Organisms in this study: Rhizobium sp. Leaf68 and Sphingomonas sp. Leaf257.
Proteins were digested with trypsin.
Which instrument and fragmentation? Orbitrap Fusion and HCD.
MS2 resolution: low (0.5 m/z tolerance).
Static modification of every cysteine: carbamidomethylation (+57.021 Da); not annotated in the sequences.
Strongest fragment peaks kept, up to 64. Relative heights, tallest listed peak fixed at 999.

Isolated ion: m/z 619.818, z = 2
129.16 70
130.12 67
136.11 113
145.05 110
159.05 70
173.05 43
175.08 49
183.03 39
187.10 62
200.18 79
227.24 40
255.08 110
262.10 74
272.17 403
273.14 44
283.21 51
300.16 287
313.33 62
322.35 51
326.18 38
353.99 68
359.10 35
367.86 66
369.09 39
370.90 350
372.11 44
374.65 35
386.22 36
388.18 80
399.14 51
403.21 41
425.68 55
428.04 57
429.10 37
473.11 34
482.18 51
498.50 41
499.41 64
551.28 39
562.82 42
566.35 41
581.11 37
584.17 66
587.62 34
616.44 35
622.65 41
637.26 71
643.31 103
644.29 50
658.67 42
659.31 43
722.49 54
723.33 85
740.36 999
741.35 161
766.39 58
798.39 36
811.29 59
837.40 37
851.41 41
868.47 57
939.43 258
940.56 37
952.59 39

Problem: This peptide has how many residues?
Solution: 11 residues.

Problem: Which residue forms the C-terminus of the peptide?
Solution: Arginine, written R.

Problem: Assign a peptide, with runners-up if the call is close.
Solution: {"WLAQPPQEGGR": "99%"}

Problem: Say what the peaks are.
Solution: 175.08 y1; 643.31 y6; 740.36 y7; 370.90 y7(2+); 868.47 y8; 939.43 y9; 300.16 b2; 723.33 y7-NH3; 851.41 y8-NH3; 482.18 b4-NH3; 272.17 a2; 644.29 y6 iso1; 741.35 y7 iso1; 940.56 y9 iso1

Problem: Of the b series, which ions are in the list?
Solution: b2.

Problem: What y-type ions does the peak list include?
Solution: y1, y6, y7, y8 and y9.

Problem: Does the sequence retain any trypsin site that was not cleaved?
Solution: It has none.